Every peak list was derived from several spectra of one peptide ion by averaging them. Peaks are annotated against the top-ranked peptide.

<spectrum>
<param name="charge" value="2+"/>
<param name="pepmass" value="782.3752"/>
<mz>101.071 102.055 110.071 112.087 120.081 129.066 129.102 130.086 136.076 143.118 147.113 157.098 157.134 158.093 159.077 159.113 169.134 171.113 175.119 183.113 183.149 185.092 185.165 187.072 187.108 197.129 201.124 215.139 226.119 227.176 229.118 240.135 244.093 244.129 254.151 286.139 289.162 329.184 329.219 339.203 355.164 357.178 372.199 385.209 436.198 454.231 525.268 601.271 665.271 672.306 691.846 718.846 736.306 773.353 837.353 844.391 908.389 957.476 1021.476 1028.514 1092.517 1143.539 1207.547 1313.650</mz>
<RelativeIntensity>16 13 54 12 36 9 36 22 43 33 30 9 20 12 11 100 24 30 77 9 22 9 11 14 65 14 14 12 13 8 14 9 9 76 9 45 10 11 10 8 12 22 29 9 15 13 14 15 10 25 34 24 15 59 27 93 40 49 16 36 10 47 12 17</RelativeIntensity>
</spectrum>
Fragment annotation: 175.12 = y1 +R | 289.16 = y2 +N | 436.20 = y3 +M(+15.99) | 665.27 = y5 +ND | 736.31 = y6 +A | 837.35 = y7 +T | 908.39 = y8 +A | 1021.48 = y9 +L | 1092.52 = y10 +A | 1207.55 = y11 +D | 187.11 = b2 +SV | 244.13 = b3 +G | 158.09 = y1-NH3 | 372.20 = y3-CH4SO | 601.27 = y5-CH4SO | 672.31 = y6-CH4SO | 773.35 = y7-CH4SO | 844.39 = y8-CH4SO | 957.48 = y9-CH4SO | 1028.51 = y10-CH4SO | 1143.54 = y11-CH4SO | 1313.65 = y13-CH4SO | 226.12 = b3-H2O | 339.20 = b4-H2O | 454.23 = b5-H2O | 525.27 = b6-H2O | 159.11 = a2 | 286.14 = int GLD | 357.18 = int GLDA | 385.21 = int VGLD | 112.09 = imm R-NH3
Peptide: SVGLDALATANDM(+15.99)NR
Estimated probability: 99%
Next best: none
PTMs: oxidation on M13
Chemical formula: C62H106N20O25S
Calculated mass: 1562.7359 Da
Matched intensity: 61%

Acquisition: Organism(s): Escherichia coli. Fragmentation technique: HCD.